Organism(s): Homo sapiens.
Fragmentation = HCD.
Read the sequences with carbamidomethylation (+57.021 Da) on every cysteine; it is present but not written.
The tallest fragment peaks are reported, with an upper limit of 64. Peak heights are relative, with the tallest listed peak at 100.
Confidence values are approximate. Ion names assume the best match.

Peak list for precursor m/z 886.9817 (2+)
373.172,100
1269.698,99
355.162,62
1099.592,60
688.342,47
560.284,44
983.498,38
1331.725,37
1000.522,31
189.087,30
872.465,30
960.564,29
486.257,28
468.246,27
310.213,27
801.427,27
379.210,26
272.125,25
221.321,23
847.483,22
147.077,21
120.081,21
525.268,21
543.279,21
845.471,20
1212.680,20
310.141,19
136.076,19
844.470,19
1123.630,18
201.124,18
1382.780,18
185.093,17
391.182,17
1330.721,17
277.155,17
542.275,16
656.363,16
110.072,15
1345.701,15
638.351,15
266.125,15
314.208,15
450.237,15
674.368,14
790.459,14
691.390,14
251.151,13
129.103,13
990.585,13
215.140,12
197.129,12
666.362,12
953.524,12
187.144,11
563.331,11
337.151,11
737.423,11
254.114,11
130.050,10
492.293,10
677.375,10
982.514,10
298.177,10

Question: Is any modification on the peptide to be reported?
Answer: Modifications to report: none.

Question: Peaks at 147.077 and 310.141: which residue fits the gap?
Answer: The gap is 163.064, which matches tyrosine (Y), residue mass 163.063.

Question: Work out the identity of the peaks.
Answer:
373.172 b4-H2O
1269.698 y12
1099.592 y10
688.342 y6
560.284 y4
983.498 y9-NH3
1000.522 y9
189.087 b2
872.465 y8
486.257 b5-H2O
801.427 y7
379.210 int. LGAH
272.125 b3-H2O
147.077 y1
543.279 b6-H2O
1212.680 y11
310.141 y2
136.076 Y immonium
1382.780 y13
391.182 b4
277.155 int. LY
542.275 y4-H2O
656.363 b7-H2O
110.072 H immonium
266.125 int. GAH
674.368 b7
251.151 int. HL
215.140 int. TI
197.129 int. TI-H2O
187.144 int. TI-CO
130.050 y1-NH3

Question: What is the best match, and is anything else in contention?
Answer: STTTIGLVQALGAHLYQ
Confidence: 0.99

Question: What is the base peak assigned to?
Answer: m/z 373.172 is identified as b4-H2O, representing the first 4 residues (STTT), charge 1+ after loss of water.

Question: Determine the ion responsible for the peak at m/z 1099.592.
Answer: You are looking at y10 at m/z 1099.592, which corresponds to the last 10 residues (VQALGAHLYQ), charge 1+.